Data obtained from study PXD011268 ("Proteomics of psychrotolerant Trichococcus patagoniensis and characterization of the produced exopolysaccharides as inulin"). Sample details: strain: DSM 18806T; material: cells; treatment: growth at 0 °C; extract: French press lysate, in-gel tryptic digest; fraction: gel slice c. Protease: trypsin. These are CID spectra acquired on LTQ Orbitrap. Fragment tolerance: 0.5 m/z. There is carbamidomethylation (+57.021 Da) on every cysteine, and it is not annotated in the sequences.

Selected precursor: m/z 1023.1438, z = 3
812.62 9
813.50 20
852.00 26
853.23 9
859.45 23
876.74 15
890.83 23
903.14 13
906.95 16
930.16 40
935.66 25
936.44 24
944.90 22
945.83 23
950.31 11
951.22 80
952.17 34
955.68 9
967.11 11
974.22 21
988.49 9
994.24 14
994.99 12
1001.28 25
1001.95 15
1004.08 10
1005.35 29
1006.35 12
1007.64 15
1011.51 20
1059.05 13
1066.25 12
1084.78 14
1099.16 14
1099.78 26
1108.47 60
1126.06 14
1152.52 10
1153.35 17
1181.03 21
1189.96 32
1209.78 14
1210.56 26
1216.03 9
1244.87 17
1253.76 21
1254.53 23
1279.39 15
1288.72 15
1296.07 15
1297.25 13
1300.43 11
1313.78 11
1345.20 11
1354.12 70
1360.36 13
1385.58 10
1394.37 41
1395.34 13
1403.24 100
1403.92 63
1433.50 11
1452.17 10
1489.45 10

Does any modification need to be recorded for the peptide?
Yes. To report: oxidation on M3.

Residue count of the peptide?
Residues: 26.

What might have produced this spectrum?
EAM[+15.9949]SSDFSWKEPAKDYLDVYQSLVNE 0.99

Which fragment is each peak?
m/z 944.90: b16²⁺
m/z 951.22: y8
m/z 952.17: y8 M+1
m/z 1059.05: b18²⁺
m/z 1099.16: y18²⁺
m/z 1108.47: b19²⁺
m/z 1189.96: b20²⁺
m/z 1216.03: y20²⁺
m/z 1354.12: b23²⁺
m/z 1403.92: b24²⁺

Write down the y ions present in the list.
y8, y18 and y20.

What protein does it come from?
Glycogen synthase (glgA, A0A2T5IN53), residues 454 to 479.

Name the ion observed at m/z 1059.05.
Peak at m/z 1059.05, assigned b18²⁺: the first 18 residues (EAMSSDFSWKEPAKDYLD), charge 2+.

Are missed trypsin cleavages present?
n = 2; after K10 and K14.